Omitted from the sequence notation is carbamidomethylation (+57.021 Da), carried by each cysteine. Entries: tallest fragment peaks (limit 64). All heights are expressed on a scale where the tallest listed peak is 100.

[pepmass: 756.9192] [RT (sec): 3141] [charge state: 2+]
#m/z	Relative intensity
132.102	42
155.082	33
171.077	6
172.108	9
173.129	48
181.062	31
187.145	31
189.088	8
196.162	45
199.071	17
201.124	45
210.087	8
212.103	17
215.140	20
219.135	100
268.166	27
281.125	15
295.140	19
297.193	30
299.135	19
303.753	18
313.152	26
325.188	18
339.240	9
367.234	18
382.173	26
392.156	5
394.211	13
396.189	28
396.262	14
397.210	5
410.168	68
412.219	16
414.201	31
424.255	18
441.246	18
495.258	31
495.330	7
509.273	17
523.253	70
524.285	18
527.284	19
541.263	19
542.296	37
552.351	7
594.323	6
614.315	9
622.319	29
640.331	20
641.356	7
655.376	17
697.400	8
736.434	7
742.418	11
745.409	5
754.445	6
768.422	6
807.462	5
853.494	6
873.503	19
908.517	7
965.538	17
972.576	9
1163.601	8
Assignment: ESGPGLVKPSQTLSL
Confidence: strong, 90%
Modifications: none
Molecular formula: C66H113N17O23
Monoisotopic mass: 1511.8195 Da
Explained intensity: 52%
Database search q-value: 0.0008
Order not fixed by the main ion series: E1-L6, P9-L13
Identified fragments:
132.102: y1
189.088: a2
199.071: b2-18
201.124: y2-18
212.103: internal GPG
219.135: y2
268.166: internal PGL
295.140: internal PSQ-18
299.135: internal SGPG
313.152: internal PSQ
325.188: internal GPGL
367.234: internal PGLV
410.168: b5-18
414.201: internal PSQT
441.246: internal KPSQ
495.330: internal PGLVK
523.253: b6-18
527.284: internal PSQTL
541.263: b6
614.315: internal PSQTLS
622.319: b7-18
640.331: b7
745.409: y7
768.422: b8
873.503: y8
972.576: y9
1163.601: b12-18

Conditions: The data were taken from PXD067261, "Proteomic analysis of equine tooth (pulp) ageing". The sample was sourced from Equus caballus. Conditions of this sample: material: dental pulp of cheek tooth; extract: guanidine hydrochloride extract. The sample was digested using trypsin. Data were collected on Q Exactive HF.